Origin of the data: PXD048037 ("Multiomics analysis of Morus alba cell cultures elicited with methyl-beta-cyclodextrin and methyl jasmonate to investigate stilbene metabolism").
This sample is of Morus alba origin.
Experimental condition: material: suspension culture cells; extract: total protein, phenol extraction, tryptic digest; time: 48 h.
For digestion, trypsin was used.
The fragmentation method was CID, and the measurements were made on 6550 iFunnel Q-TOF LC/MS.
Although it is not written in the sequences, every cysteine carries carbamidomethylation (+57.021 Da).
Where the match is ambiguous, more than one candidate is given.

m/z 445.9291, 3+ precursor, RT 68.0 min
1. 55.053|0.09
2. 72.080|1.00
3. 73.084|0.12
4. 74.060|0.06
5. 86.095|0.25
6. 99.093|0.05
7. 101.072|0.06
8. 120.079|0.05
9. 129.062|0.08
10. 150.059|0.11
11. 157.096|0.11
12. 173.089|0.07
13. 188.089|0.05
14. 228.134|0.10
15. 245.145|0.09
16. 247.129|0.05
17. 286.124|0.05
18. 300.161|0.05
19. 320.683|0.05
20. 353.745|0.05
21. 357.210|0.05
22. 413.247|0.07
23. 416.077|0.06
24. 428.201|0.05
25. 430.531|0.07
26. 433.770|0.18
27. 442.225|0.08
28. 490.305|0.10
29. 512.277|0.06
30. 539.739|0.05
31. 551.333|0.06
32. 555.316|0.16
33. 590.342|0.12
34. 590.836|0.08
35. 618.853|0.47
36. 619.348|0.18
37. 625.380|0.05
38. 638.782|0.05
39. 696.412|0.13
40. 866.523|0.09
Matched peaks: y5 625.380, y6 696.412, y8 866.523, y8++ 433.770, y9++ 490.305, y11++ 590.342, y12++ 618.853, b2 157.096, b3 228.134, immonium V 72.080, immonium L/I 86.095, immonium V 13C 73.084
Best candidate: VGAEIAVALSHLR
Conf.: confident, 99%
Modified residues: none; Chemical formula: C59H102N18O17; Theoretical neutral mass: 1334.7670 Da; Matched intensity: 58%; Bonds covered: 7 of 12; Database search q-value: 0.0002; Precursor neutral mass: 1334.765 Da; Order not fixed by the main ion series: A6-V7, L9-R13